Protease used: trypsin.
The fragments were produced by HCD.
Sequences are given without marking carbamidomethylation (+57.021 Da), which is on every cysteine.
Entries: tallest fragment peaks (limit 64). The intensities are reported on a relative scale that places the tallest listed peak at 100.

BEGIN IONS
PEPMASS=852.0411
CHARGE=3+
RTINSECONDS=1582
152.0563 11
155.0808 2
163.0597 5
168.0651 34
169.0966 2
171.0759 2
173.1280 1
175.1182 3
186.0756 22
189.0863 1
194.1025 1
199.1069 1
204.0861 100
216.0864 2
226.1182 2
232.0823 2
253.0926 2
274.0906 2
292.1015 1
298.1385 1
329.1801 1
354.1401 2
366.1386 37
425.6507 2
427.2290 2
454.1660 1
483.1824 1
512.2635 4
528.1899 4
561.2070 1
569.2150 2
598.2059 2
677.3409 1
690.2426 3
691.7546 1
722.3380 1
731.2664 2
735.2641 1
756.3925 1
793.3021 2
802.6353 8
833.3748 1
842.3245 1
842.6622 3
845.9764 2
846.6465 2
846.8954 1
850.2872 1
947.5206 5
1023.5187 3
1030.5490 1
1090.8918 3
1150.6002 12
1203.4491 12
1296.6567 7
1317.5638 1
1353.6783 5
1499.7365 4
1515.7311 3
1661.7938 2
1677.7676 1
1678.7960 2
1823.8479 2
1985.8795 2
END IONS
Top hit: no reliable match
Precursor neutral mass: 2553.101 Da